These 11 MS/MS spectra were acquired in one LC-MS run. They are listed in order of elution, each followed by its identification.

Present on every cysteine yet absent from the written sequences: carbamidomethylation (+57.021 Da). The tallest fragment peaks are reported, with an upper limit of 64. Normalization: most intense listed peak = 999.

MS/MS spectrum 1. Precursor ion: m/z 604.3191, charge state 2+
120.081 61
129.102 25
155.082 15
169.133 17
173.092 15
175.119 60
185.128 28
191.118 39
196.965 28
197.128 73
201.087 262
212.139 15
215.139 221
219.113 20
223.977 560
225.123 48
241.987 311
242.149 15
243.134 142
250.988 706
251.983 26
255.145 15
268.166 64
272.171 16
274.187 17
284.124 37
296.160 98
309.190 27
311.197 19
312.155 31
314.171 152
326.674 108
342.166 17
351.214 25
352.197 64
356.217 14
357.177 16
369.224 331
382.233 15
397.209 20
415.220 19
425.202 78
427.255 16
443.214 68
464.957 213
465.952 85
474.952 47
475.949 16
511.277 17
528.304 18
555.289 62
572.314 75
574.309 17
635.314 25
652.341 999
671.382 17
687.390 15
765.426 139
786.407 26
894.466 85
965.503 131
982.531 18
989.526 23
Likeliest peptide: ELAELPGEPPR
P(correct): 99%
What each peak is:
  155.082 internal PG
  173.092 internal AE-28
  175.119 y1
  185.128 internal LA
  201.087 internal AE
  215.139 a2
  225.123 b2-18
  243.134 b2
  255.145 y2-17
  268.166 internal LPG
  272.171 y2
  284.124 internal PGE
  296.160 b3-18
  314.171 b3
  326.674 y6^2
  351.214 y3-18
  352.197 y3-17
  369.224 y3
  397.209 internal ELPG
  415.220 a4
  425.202 b4-18
  427.255 internal LAEL
  443.214 b4
  555.289 y5
  635.314 y6-17
  652.341 y6
  765.426 y7
  894.466 y8
  965.503 y9

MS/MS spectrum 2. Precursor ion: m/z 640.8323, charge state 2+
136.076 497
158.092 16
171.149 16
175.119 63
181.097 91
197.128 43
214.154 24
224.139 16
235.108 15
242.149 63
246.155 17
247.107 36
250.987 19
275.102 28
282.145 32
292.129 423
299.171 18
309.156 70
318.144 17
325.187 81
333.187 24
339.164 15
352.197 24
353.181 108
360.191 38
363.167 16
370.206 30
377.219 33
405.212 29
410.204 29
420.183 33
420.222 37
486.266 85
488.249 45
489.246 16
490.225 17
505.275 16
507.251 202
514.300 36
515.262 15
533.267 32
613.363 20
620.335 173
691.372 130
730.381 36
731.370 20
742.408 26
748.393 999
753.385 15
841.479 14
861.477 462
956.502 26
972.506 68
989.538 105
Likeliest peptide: GAYQLGALSSSAR
P(correct): 99%
What each peak is:
  136.076 immonium Y
  158.092 y1-17
  175.119 y1
  214.154 internal QL-28
  235.108 internal AY
  242.149 internal QL
  246.155 y2
  292.129 b3
  299.171 internal QLG
  333.187 y3
  363.167 internal AYQ
  370.206 internal QLGA
  405.212 internal YQL
  420.183 b4
  420.222 y4
  486.266 y10-18^2
  490.225 y5-17
  505.275 a5
  507.251 y5
  515.262 b5-18
  533.267 b5
  620.335 y6
  691.372 y7
  730.381 y8-18
  731.370 y8-17
  748.393 y8
  972.506 y10-17
  989.538 y10

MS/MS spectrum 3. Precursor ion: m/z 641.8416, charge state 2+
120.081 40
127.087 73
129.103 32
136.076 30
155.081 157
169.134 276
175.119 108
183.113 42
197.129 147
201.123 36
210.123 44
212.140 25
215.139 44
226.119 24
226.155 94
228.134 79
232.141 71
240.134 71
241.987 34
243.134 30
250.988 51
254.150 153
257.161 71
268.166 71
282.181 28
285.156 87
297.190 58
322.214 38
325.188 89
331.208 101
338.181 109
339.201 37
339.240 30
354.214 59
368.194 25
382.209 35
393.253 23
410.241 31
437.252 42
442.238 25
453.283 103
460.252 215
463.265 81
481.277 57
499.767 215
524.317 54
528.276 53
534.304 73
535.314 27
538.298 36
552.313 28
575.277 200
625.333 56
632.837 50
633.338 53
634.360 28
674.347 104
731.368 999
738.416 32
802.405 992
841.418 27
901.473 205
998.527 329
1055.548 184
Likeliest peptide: GGLGPVAGVDEVGR
P(correct): 99%
What each peak is:
  127.087 internal GP-28
  155.081 internal GP
  169.134 internal PV-28
  175.119 y1
  197.129 internal PV
  210.123 b3-18
  228.134 b3
  232.141 y2
  254.150 internal GPV
  257.161 a4
  268.166 internal LGP
  285.156 b4
  325.188 internal GLGP
  331.208 y3
  354.214 a5
  382.209 b5
  442.238 y4-18
  453.283 a6
  460.252 y4
  463.265 b6-18
  481.277 b6
  499.767 y10^2
  524.317 a7
  528.276 y11^2
  534.304 b7-18
  535.314 b7-18+i
  552.313 b7
  575.277 y5
  632.837 prec-18^2
  633.338 prec-18^2+i
  674.347 y6
  731.368 y7
  802.405 y8
  901.473 y9
  998.527 y10
  1055.548 y11

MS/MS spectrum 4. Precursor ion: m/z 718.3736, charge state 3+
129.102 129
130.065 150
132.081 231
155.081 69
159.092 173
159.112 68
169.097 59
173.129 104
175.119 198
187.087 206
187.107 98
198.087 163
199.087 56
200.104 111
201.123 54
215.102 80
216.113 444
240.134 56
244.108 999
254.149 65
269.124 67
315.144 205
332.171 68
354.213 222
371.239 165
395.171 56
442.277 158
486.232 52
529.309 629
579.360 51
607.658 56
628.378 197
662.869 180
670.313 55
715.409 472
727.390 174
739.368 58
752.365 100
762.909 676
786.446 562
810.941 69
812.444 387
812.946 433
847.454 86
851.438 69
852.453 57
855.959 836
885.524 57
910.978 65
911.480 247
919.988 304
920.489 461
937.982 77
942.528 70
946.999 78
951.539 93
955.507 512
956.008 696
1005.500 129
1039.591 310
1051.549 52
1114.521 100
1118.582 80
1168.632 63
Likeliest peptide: GWAQSVAEREPGVASVSAPVR
P(correct): 99%
What each peak is:
  155.081 internal PG
  159.092 immonium W
  159.112 internal SV-28
  169.097 internal AP
  175.119 y1
  187.107 internal SV
  200.104 internal AQ
  216.113 a2
  244.108 b2
  254.149 internal PGV
  315.144 b3
  354.213 y3-17
  371.239 y3
  442.277 y4
  486.232 internal AERE
  529.309 y5
  628.378 y6
  662.869 y13^2
  715.409 y7
  727.390 y14^2
  762.909 y15^2
  786.446 y8
  812.444 y16^2
  812.946 y16^2+i
  847.454 y17-17^2
  855.959 y17^2
  910.978 y18-18^2
  911.480 y18-17^2
  919.988 y18^2
  920.489 y18^2+i
  942.528 y10
  946.999 y19-17^2
  955.507 y19^2
  956.008 y19^2+i
  1039.591 y11
  1114.521 b10
  1168.632 y12

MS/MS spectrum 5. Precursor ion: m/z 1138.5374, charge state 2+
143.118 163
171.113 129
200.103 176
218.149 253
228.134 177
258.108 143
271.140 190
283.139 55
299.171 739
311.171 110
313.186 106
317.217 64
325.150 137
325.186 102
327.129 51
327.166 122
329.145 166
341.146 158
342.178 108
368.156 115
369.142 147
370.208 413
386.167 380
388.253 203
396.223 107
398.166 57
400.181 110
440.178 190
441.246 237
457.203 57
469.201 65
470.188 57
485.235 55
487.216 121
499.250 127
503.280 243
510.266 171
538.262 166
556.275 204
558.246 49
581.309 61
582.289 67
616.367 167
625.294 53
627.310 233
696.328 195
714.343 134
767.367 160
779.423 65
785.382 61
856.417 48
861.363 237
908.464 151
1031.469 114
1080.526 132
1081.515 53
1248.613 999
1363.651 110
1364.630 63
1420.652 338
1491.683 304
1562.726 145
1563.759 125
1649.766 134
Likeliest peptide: AVQAADASAAGDPAGDEYLDAVAK
P(correct): 99%
What each peak is:
  143.118 a2
  171.113 b2
  200.103 internal QA
  218.149 y2
  228.134 internal VQ
  258.108 internal AAD
  271.140 internal QAA
  299.171 b3
  317.217 y3
  329.145 internal AADA
  341.146 internal AGDP
  370.208 b4
  386.167 internal QAAD
  388.253 y4
  441.246 b5
  470.188 internal PAGDE
  503.280 y5
  538.262 b6-18
  556.275 b6
  616.367 y6
  627.310 b7
  696.328 b8-18
  714.343 b8
  767.367 b9-18
  779.423 y7
  785.382 b9
  856.417 b10
  908.464 y8
  1080.526 y10
  1081.515 y10+i
  1248.613 y12
  1363.651 y13
  1420.652 y14
  1491.683 y15
  1562.726 y16
  1649.766 y17

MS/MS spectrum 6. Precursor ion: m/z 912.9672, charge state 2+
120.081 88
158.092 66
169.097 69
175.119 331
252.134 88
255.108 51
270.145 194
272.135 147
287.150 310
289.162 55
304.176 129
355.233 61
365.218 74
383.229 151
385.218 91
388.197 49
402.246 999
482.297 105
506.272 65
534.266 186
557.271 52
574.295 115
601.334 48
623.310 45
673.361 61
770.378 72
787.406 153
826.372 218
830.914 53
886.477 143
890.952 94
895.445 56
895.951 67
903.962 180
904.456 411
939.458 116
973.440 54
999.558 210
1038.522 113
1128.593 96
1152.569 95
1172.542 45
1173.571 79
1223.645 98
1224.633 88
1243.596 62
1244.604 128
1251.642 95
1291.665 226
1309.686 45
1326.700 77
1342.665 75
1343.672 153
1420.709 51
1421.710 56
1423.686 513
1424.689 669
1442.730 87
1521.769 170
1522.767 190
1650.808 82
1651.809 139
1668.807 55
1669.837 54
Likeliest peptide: FRTEYEIVNVGDINR
P(correct): 99%
What each peak is:
  120.081 immonium F
  158.092 y1-17
  175.119 y1
  272.135 y2-17
  287.150 b2-17
  289.162 y2
  304.176 b2
  385.218 y3-17
  388.197 b3-17
  402.246 y3
  506.272 a4
  534.266 b4
  557.271 y5-17
  574.295 y5
  673.361 y6
  770.378 y7-17
  787.406 y7
  826.372 b6
  830.914 y14-17^2
  886.477 y8
  903.962 prec-18^2
  904.456 prec-17^2
  939.458 b7
  999.558 y9
  1038.522 b8
  1128.593 y10
  1152.569 b9
  1223.645 a10
  1224.633 a10+i
  1251.642 b10
  1291.665 y11
  1420.709 y12
  1421.710 y12+i
  1423.686 b12
  1424.689 b12+i
  1650.808 b14
  1651.809 b14+i

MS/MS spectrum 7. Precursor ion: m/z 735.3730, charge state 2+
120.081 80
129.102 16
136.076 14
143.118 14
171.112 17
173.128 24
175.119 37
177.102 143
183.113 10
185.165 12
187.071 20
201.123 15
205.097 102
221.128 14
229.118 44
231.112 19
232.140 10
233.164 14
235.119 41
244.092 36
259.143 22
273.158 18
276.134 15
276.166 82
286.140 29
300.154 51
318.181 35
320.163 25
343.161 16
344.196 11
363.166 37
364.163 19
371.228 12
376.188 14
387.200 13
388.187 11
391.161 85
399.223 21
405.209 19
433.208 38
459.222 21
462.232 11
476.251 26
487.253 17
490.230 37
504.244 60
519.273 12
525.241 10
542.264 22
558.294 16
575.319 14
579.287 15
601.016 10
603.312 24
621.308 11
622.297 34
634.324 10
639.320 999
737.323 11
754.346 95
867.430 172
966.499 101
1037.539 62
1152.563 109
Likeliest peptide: GFIDAVIDPHETR
P(correct): 99%
What each peak is:
  120.081 immonium F
  143.118 internal AV-28
  171.112 internal AV
  175.119 y1
  177.102 a2
  187.071 internal DA
  201.123 internal ID-28
  205.097 b2
  229.118 internal ID
  235.119 internal PH
  259.143 y2-17
  276.166 y2
  286.140 internal DAV
  300.154 internal IDA
  318.181 b3
  364.163 internal PHE
  376.188 internal FID
  387.200 y3-18
  388.187 y3-17
  399.223 internal IDAV
  405.209 y3
  433.208 b4
  476.251 a5
  504.244 b5
  519.273 y9^2
  525.241 y4-17
  542.264 y4
  575.319 a6
  603.312 b6
  621.308 y5-18
  622.297 y5-17
  639.320 y5
  737.323 y6-17
  754.346 y6
  867.430 y7
  966.499 y8
  1037.539 y9
  1152.563 y10

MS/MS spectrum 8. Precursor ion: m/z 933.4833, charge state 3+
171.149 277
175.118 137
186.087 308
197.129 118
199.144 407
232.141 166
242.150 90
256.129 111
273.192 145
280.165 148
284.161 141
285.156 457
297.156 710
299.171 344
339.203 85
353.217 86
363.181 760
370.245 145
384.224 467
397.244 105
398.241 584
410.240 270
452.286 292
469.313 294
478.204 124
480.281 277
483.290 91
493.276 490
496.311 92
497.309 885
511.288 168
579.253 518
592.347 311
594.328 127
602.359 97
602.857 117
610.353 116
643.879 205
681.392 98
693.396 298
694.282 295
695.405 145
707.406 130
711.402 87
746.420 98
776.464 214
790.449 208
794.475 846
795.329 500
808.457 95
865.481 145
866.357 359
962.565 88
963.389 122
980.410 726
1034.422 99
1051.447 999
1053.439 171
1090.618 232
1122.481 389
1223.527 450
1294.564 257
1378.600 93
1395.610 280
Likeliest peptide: VVGQLPTVPAQLTVTATAANATDTDMGR
P(correct): 99%
What each peak is:
  171.149 a2
  175.118 y1
  186.087 internal GQ
  197.129 internal VP
  199.144 b2
  232.141 y2
  242.150 internal QL
  285.156 internal VGQ
  297.156 internal PAQ
  299.171 internal GQL
  339.203 internal QLP
  363.181 y3
  384.224 b4
  398.241 internal VGQL
  410.240 internal PAQL
  469.313 a5
  478.204 y4
  480.281 b5-17
  497.309 b5
  511.288 internal PAQLT
  579.253 y5
  594.328 internal PTVPAQ
  610.353 internal PAQLTV
  694.282 y6
  695.405 b7
  776.464 b8-18
  794.475 b8
  795.329 y7
  866.357 y8
  962.565 b10
  963.389 y9-17
  980.410 y9
  1034.422 y10-17
  1051.447 y10
  1090.618 b11
  1122.481 y11
  1223.527 y12
  1294.564 y13
  1378.600 y14-17
  1395.610 y14

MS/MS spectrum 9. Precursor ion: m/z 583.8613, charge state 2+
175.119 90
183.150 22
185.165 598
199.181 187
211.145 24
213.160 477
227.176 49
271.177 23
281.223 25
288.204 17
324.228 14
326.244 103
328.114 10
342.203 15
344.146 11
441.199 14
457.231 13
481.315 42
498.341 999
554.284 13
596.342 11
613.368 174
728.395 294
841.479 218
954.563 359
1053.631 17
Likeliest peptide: LVLIDDPILR
P(correct): 99%
What each peak is:
  175.119 y1
  183.150 internal PI-28
  185.165 a2
  199.181 internal LI-28
  211.145 internal PI
  213.160 b2
  227.176 internal LI
  271.177 y2-17
  288.204 y2
  324.228 internal PIL
  326.244 b3
  328.114 internal DDP
  342.203 internal LID
  344.146 internal IDD
  441.199 internal IDDP
  457.231 internal LIDD
  481.315 y4-17
  498.341 y4
  596.342 y5-17
  613.368 y5
  728.395 y6
  841.479 y7
  954.563 y8
  1053.631 y9

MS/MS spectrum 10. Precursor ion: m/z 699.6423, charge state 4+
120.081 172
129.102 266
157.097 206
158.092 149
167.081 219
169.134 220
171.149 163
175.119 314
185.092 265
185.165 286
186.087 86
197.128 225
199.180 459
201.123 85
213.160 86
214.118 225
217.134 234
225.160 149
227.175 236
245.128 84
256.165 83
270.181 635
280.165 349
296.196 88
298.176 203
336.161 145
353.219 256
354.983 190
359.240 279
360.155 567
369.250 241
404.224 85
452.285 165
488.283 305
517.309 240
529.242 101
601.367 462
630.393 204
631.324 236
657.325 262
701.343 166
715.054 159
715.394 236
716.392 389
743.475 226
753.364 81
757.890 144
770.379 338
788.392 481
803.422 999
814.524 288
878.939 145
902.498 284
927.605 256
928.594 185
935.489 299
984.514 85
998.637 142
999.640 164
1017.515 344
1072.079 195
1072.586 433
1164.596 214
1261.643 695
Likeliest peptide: GVLVVNAPTSNIHSAAEHALALLLAASR
P(correct): 90%
What each peak is:
  129.102 a2
  157.097 b2
  158.092 y1-17
  175.119 y1
  245.128 y2-17
  256.165 internal ALA
  270.181 b3
  369.250 b4
  404.224 y4
  517.309 y5
  630.393 y6
  715.054 y21^3
  715.394 y21^3+i
  743.475 y7
  927.605 y9
  928.594 y9+i
  998.637 y10
  999.640 y10+i
  1072.079 y21^2
  1072.586 y21^2+i
Probably mixed in: FTGANPTVPVVGVPSLPFDVSDLEALR (4+), giving y3 359.240, y4 488.283, y5 601.367, y6 716.392, b8 788.392, y7 803.422, y8 902.498, b10 984.514, y9 1017.515, y10 1164.596, y11 1261.643

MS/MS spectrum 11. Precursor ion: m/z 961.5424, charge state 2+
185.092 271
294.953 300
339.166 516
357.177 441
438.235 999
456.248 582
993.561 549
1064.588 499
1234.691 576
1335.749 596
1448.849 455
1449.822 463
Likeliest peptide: ATTTVITGLAGVTAYEILK
P(correct): 90%
What each peak is:
  357.177 b4-18
  456.248 b5-18
  993.561 y9
  1064.588 y10
  1234.691 y12
  1335.749 y13
  1448.849 y14

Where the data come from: The origin of the sample is Mycobacterium tuberculosis TBR27. Sample conditions: material: inner membrane domain fraction; medium: Middlebrook 7H9 with OADC. The protease used was trypsin. Tandem mass spectra were obtained on Q Exactive.